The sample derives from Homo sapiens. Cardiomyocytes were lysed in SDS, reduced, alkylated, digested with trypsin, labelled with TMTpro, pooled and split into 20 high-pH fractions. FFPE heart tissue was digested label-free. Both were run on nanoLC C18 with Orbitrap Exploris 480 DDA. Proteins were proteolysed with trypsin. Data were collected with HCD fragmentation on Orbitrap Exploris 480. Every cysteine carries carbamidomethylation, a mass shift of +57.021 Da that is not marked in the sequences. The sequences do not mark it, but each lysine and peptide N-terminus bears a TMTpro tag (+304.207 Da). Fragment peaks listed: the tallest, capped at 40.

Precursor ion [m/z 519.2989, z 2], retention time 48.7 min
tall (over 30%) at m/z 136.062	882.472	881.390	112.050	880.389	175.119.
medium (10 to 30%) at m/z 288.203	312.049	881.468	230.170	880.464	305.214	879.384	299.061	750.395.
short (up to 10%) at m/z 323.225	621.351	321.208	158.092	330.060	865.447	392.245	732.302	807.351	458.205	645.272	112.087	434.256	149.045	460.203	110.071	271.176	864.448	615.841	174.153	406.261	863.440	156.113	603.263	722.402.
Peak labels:
m/z 175.12: y1
m/z 288.20: y2
m/z 406.26: b1
m/z 621.35: b4
m/z 750.40: b5
m/z 158.09: y1-NH3
m/z 271.18: y2-NH3
m/z 722.40: a5
m/z 112.09: R-NH3 immonium
m/z 305.21: cleaved tag
Peptide: TGSAELR [weak, 45%]; or TGSAEIR [weak, 45%]; or SGTAELR [very weak, 10%]
Measured neutral mass: 1036.583 Da